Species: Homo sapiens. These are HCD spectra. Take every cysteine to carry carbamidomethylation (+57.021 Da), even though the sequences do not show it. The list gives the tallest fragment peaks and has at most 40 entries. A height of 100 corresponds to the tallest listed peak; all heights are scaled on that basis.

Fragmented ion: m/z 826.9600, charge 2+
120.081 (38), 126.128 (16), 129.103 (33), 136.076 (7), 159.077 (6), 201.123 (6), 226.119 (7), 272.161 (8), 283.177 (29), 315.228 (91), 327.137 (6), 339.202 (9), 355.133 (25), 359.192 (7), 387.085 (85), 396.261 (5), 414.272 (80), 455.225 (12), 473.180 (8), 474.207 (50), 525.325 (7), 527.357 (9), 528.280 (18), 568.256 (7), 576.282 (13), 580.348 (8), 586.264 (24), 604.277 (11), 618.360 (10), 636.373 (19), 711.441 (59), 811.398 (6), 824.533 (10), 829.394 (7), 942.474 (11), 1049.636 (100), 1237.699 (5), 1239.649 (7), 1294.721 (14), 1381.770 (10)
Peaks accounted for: y4 = 414.272; y5 +L = 527.357; y7 +PS = 711.441; y8 +L = 824.533; y11 +PGA = 1049.636; y11²⁺ = 525.325; y13 +GM = 1237.699; y14 +G = 1294.721; b2 +TG = 159.077; b3 +L = 272.161; b4 +S = 359.192; b7 +GGM = 604.277; b10 +PGA = 829.394; b11 +L = 942.474; b14 +PSL = 1239.649; y4-H2O = 396.261; b6-H2O = 455.225; b7-H2O = 586.264; a7 = 576.282; int(LS) = 201.123; int(PGA) = 226.119; int(PGK) = 283.177; int(PGAL) = 339.202; int(PSLPGK) = 580.348
Top candidate: TGLSGGMPGALPSLPGKI [very strong, 99%]
Formula: C73H125N19O22S; Monoisotopic mass: 1651.8967 Da; Intensity explained: 52%; Taxon: Homo sapiens